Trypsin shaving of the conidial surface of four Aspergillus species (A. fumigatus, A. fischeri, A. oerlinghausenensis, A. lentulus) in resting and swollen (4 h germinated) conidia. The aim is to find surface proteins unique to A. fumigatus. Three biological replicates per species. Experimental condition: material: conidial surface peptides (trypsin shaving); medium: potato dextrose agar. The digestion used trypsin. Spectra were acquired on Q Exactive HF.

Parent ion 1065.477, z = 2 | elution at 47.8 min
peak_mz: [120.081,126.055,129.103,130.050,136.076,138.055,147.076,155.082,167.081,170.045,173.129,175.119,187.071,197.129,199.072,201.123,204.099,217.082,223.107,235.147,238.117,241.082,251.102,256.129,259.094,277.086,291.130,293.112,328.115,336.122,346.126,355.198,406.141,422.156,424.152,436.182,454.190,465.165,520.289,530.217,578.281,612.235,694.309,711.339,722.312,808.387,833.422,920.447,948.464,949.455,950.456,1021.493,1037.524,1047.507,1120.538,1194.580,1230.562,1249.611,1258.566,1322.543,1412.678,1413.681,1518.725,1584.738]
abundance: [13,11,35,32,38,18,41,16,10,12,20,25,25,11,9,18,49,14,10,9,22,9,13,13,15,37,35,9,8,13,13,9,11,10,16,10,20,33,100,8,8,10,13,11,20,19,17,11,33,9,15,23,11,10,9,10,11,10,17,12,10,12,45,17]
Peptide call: STM(ox)EFPLDRDNPGTVYSGQ, probability 0.99
PTMs: oxidation on M3 | Monoisotopic mass: 2128.9371 Da | Explained intensity: 43% | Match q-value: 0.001 | Specificity: one end was not made by the enzyme | Order taken from the database: S1-M3, P6-N11, G13-V15
Labelled peaks:
- imm F, 120.08
- y1-NH3, 130.05
- imm Y, 136.08
- y1, 147.08
- y2-NH3, 187.07
- y2, 204.10
- int(PGT-H2O), 238.12
- int(PGT), 256.13
- y3, 291.13
- b3, 336.12
- int(PGTV), 355.20
- int(M(ox)EF-H2O), 406.14
- int(M(ox)EF), 424.15
- y4-H2O, 436.18
- y4, 454.19
- b4, 465.17
- b5, 612.24
- y7-NH3, 694.31
- y7, 711.34
- y8, 808.39
- b11-CH4SO, 1258.57
- b11, 1322.54
- y14, 1518.73